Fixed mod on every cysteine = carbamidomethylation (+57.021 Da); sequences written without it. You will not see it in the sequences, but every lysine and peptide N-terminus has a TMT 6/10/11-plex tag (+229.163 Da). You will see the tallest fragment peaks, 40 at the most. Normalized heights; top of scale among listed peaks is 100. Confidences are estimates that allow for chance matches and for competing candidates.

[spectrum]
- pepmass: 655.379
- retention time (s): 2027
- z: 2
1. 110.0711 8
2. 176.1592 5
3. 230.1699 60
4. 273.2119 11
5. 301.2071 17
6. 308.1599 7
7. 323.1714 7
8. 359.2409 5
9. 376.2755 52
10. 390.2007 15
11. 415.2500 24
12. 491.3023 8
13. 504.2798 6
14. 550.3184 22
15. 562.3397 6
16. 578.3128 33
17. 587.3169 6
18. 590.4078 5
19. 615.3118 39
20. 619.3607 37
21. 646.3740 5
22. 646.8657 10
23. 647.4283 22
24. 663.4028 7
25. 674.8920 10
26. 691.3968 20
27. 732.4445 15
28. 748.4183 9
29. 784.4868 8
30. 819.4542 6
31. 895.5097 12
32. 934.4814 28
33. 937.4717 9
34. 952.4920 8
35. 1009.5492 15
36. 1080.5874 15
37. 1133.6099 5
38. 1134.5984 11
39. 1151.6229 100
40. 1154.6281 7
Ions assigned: 230.1699 is intact tag | 273.2119 is a1 | 301.2071 is b1 | 376.2755 is y1 | 415.2500 is b2 | 491.3023 is y2 | 550.3184 is a3 | 562.3397 is y3 | 578.3128 is b3 | 619.3607 is y4 | 646.3740 is precursor-H2O++ | 646.8657 is precursor-NH3++ | 663.4028 is a4 | 691.3968 is b4 | 732.4445 is y5 | 748.4183 is b5 | 819.4542 is b6 | 895.5097 is y6 | 934.4814 is b7 | 1009.5492 is y7
Best hit: ANYIGADK
Conf.: high, 99%
Mods: only the fixed ones; Molecular formula: C53[13C]8H98N12[15N]2O17; Calculated monoisotopic mass: 1308.7443 Da; Share of listed intensity explained: 57%; Backbone bonds with an ion: 7 of 7; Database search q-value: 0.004; Observed mass: 1308.743 Da; Specificity: one end was not made by the enzyme

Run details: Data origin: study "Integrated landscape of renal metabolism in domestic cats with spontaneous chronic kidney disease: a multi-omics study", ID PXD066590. Organism of origin: Felis catus. Conditions of this sample: material: kidney medulla. Protease for the digest: trypsin. The mass spectrometer used for acquisition was Orbitrap Fusion Lumos.